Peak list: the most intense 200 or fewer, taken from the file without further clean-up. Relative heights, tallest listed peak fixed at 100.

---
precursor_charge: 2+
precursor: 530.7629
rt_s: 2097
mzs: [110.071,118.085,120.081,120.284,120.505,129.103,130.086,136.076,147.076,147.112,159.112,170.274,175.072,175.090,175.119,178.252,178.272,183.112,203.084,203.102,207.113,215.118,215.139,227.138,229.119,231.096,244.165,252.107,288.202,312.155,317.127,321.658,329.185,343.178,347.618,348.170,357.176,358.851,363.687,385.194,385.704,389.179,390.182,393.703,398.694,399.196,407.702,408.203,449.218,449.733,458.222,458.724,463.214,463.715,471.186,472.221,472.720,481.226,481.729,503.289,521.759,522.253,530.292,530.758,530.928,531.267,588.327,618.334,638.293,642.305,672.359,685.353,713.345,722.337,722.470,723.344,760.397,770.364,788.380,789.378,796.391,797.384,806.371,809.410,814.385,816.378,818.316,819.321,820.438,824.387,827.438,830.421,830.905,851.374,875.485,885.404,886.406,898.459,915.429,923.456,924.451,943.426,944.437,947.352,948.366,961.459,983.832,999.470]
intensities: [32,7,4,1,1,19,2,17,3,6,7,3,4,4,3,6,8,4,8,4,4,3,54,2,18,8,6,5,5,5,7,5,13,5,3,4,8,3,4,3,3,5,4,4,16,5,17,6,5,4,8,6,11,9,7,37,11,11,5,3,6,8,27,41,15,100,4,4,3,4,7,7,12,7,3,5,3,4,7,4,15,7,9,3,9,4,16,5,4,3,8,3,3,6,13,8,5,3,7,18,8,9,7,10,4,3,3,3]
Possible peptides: {"HNRFSATEV": "99%"}
Molecular formula: C45H69N15O15
Monoisotopic mass: 1059.5098 Da
Precursor mass error: +1.4 ppm
Intensity explained: 35%
Bonds covered: 6 of 8
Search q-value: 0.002
Protein: Cell cycle and apoptosis regulator protein 2 (CCAR2, Q8N163)
Organism: Homo sapiens
Peak assignments:
  110.071 immonium H
  118.085 y(1)
  120.081 immonium F
  229.119 y(2)-H2O
  252.107 b(2)
  321.658 b(5)++
  348.170 y(3)
  357.176 b(6)++
  398.694 b(7)-H2O++
  399.196 b(7)-H2O++ iso1
  407.702 b(7)++
  408.203 b(7)++ iso1
  463.214 b(8)-H2O++
  463.715 b(8)-H2O++ iso1
  472.221 b(8)++
  472.720 b(8)++ iso1
  521.759 prec-H2O++
  522.253 prec-NH3++
  530.758 prec++
  642.305 b(5)
  685.353 a(6)
  713.345 b(6)
  796.391 b(7)-H2O
  809.410 y(7)
  814.385 b(7)
  923.456 y(8)
  943.426 b(8)
  944.437 b(8) iso1

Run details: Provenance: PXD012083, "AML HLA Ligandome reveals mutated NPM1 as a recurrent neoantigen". The sample was taken from Homo sapiens. The sample: clinical group: acute myeloid leukemia; extract: HLA-bound peptides (immunoprecipitation). The samples were not digested with a protease. Fragmented using HCD.